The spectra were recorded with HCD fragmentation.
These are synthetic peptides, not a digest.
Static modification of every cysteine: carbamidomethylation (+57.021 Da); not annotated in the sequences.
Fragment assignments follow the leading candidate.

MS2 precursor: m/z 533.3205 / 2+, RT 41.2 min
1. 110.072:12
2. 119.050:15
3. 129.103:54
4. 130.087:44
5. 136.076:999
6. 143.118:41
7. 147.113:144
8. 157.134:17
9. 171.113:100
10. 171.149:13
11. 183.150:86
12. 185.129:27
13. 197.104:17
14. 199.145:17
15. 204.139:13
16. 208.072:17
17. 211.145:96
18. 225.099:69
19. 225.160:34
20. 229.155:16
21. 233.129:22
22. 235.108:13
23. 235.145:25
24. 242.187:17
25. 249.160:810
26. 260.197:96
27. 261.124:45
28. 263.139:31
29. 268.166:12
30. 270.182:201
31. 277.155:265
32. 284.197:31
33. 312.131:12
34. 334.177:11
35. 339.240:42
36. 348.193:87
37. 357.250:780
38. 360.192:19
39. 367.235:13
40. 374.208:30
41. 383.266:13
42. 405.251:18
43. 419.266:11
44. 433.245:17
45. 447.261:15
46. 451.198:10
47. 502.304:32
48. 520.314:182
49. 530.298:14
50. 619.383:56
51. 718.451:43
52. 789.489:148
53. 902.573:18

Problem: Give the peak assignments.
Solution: y1-H2O (129.103); y1-NH3 (130.087); imm. Y (136.076); int. AV-CO (143.118); y1 (147.113); int. LA-CO (157.134); int. AV (171.113); int. VV-CO (171.149); int. PL-CO (183.150); int. LA (185.129); int. VV (199.145); int. PL (211.145); int. YP-CO (233.129); int. VY-CO (235.145); y2-H2O (242.187); a2 (249.160); y2 (260.197); int. YP (261.124); int. VY (263.139); int. AVV (270.182); b2 (277.155); int. LAV (284.197); y3-H2O (339.240); b3 (348.193); y3 (357.250); int. VYP (360.192); int. YPL (374.208); int. LAVV (383.266); a4 (419.266); int. AVVY (433.245); b4 (447.261); y4-H2O (502.304); y4 (520.314); y5 (619.383); y6 (718.451); y7 (789.489); y8 (902.573)

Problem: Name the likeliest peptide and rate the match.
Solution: YLAVVYPLK
P(correct): 99%

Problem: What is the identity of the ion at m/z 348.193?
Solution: The annotation at m/z 348.193 is b3, which stands for the first 3 residues (YLA), charge 1+.

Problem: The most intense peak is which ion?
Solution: The peak at m/z 136.076 belongs to imm. Y, i.e. the immonium ion of tyrosine.

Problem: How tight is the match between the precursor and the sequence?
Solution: Theory gives m/z 533.3208; the error is then -0.5 ppm.